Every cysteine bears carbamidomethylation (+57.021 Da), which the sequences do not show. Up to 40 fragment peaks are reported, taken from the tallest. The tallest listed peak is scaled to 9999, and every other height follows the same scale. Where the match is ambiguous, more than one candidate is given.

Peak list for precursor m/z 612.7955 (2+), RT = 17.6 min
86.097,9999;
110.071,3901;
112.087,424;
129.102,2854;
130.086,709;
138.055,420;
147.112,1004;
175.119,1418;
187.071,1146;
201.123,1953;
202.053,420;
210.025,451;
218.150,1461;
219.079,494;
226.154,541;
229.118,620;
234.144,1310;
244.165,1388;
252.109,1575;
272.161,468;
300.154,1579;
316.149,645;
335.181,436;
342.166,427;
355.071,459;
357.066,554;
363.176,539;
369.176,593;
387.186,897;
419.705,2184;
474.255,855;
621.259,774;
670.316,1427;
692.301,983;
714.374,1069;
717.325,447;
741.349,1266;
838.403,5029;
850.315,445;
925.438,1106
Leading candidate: ADLSPAGHEEAK (firm)
Calculated monoisotopic mass: 1223.5782 Da
Error: -1.5 ppm
Matched intensity: 74%
Bonds covered: 7 of 11
Precursor neutral mass: 1223.576 Da
Residues the ladder does not order: A1-D2, G7-E10
Labelled peaks: imm. L/I at 86.097, y8 at 838.403, imm. H at 110.071, y1-H2O at 129.102, y8++ at 419.705, y2-NH3 at 201.123, b3 at 300.154, y2 at 218.150, y6 at 670.316, y7 at 741.349, b2 at 187.071, y9 at 925.438, y1 at 147.112, b4 at 387.186, int PAGHEE at 621.259, y1-NH3 at 130.086, int DLS at 316.149, int DL at 229.118, b4-H2O at 369.176, int PAGH at 363.176, a3 at 272.161

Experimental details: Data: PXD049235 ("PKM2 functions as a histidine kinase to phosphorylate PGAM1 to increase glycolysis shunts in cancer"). The sample was taken from Homo sapiens. The study asks how PGAM1 activity is upregulated in tumour cells and shows that PKM2 acts as a histidine kinase that phosphorylates PGAM1 at H11, which requires prior Src-mediated Y119 phosphorylation. Proteins were digested with trypsin. For these measurements the instrument was Q Exactive HF and fragmentation was done by HCD.